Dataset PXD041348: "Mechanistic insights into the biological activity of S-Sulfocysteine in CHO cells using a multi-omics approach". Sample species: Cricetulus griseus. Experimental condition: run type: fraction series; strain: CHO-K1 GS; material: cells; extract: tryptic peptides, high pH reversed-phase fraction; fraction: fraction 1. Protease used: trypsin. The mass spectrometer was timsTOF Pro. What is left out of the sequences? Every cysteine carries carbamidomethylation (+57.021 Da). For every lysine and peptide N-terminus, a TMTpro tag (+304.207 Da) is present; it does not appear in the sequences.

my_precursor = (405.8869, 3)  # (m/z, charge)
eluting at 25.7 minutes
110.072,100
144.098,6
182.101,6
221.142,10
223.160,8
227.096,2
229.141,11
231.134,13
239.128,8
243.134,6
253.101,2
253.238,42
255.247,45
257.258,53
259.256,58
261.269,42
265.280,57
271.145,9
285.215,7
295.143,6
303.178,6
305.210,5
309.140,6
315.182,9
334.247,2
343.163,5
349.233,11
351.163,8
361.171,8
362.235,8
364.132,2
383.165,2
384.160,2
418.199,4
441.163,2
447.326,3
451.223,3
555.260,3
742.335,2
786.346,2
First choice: GLGEHDQR
Match confidence: probable, 95%
Mods: only the fixed ones | Elemental formula: C44[13C]7H83N15[15N]2O17 | Precursor mass error: +5.0 ppm | Measured neutral mass: 1214.639 Da | Order taken from the database: L2-E4, Q7-R8
Peak assignments:
- y2 +QR, 303.178
- y3 +D, 418.199
- y4 +H, 555.260
- b1 +G, 362.235
- a1, 334.247
- a2, 447.326
- Imm-H, 110.072